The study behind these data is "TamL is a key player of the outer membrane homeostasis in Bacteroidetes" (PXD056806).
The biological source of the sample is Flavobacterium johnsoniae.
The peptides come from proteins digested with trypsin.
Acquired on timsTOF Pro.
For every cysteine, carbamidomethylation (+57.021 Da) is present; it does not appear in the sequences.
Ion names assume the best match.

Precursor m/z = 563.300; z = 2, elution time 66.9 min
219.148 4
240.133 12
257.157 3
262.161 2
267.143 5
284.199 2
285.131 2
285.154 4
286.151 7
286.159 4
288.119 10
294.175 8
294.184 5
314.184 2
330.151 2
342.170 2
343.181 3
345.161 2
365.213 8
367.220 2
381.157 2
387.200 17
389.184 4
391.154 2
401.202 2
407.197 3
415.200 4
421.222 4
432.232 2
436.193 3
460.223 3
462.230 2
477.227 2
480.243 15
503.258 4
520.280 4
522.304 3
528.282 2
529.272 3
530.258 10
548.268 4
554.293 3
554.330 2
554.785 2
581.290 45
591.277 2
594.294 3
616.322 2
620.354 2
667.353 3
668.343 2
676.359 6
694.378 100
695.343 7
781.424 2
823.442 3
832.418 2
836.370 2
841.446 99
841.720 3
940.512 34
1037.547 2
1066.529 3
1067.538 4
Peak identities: 257.16 is a3, 267.14 is b3-18, 285.15 is b3, 288.12 is internal-TDA, 294.18 is y2, 365.21 is y3, 401.20 is internal-LTDA, 415.20 is b4-17, 421.22 is y7(2+), 432.23 is b4, 462.23 is y4-18, 480.24 is y4, 528.28 is b5-17, 554.29 is precursor-18(2+), 554.79 is precursor-17(2+), 581.29 is y5, 676.36 is y6-18, 694.38 is y6, 823.44 is y7-18, 832.42 is b8, 841.45 is y7, 940.51 is y8, 1037.55 is y9-17
Shortlist:
* ANVFLTDAFK - 99%
Chemical formula: C53H80N12O15 | Share of listed intensity explained: 69% | Cleavages seen: 7 of 9 | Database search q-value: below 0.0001